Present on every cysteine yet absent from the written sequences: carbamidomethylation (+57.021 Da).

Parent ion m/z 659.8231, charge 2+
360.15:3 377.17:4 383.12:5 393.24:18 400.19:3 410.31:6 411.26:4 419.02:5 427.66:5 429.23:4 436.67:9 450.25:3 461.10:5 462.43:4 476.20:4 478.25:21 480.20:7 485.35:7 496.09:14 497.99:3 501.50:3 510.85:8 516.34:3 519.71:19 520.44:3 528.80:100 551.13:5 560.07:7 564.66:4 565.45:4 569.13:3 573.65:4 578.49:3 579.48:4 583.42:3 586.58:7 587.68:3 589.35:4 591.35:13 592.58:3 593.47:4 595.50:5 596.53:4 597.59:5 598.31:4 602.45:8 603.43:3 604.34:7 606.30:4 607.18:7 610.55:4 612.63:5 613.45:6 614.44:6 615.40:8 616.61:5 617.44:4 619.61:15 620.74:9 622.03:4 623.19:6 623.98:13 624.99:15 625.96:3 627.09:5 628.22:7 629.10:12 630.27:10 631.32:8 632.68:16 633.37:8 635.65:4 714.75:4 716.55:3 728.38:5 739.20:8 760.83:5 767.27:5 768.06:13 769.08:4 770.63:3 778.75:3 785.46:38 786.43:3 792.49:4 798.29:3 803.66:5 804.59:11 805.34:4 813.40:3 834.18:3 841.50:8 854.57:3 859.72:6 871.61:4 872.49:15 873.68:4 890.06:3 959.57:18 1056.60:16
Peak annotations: y(3) at 377.17, y(4) at 478.25, y(5) at 591.35, y(7) at 785.46, y(7)^2+ at 393.24, y(8) at 872.49, y(8)^2+ at 436.67, y(9) at 959.57, y(10) at 1056.60, y(10)^2+ at 528.80, b(3) at 360.15, b(7) at 728.38, b(8) at 841.50, b(4)-H2O at 429.23, y(7) isotope at 786.43, y(8) isotope at 873.68
ID: (fo)-SFPSSHGLTTTR, medium; S(fo)FPSSHGLTTTR, very low
Same sequence; the site is what is uncertain.
Taxon: Rattus norvegicus; Observed mass: 1317.632 Da

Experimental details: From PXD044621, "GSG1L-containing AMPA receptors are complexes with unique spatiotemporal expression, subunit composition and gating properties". Species of origin: Rattus norvegicus. Experimental condition: material: brain membranes; extract: affinity purified protein complexes, in-gel tryptic digest. Protease for the digest: trypsin. The experiment used LTQ Orbitrap Elite as its mass spectrometer. Fragment masses are of low resolution, good to about 0.5 m/z.